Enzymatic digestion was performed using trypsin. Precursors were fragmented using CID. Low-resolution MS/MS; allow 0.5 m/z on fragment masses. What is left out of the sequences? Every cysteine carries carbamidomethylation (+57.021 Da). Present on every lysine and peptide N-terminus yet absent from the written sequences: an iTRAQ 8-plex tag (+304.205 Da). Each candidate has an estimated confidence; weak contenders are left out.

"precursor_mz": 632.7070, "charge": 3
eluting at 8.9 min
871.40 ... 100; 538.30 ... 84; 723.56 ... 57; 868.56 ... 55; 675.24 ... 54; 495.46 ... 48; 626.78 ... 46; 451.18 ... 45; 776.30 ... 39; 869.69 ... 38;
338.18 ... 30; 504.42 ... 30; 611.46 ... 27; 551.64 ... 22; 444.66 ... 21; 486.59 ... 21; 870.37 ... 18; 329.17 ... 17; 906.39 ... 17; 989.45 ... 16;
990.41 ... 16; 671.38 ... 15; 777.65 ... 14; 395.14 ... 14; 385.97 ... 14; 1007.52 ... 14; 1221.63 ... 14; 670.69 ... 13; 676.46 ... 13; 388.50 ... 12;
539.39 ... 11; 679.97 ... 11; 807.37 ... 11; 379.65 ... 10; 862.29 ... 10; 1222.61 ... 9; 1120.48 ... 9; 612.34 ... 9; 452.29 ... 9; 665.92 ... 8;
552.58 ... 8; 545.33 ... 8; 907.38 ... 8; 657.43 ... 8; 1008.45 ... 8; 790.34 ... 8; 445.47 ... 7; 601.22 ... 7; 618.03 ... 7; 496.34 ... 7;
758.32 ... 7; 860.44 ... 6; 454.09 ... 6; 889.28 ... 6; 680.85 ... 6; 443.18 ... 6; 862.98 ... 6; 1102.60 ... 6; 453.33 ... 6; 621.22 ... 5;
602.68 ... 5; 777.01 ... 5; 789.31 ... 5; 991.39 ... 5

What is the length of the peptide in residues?
12 residues long.

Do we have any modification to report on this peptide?
No modifications to list.

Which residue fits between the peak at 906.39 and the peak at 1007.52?
The observed gap, 101.13, agrees with the residue mass of threonine (T), 101.05.

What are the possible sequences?
#1 SLNSTVTITHSK (confidence 99%)

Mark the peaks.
[(451.18, "y1"), (538.30, "y2"), (675.24, "y3"), (338.18, "y3++"), (776.30, "y4"), (545.33, "y7++"), (807.37, "b5"), (906.39, "b6"), (454.09, "b6++"), (1007.52, "b7"), (504.42, "b7++"), (1120.48, "b8"), (1221.63, "b9"), (611.46, "b9++"), (679.97, "b10++"), (723.56, "b11++"), (758.32, "y4-H2O"), (871.40, "y5-H2O"), (601.22, "b3-H2O"), (789.31, "b5-H2O"), (790.34, "b5-NH3"), (444.66, "b6-H2O++"), (989.45, "b7-H2O"), (1102.60, "b8-H2O"), (495.46, "y6++ or b7-H2O++"), (626.78, "p-H2O+++"), (452.29, "y1 iso1"), (539.39, "y2 iso1"), (907.38, "b6 iso1"), (1008.45, "b7 iso1"), (1222.61, "b9 iso1")]

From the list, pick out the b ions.
b5, b6, b7, b8, b9, b10 and b11.

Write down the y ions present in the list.
y1, y2, y3, y4 and y7.

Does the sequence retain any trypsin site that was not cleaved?
No missed cleavages.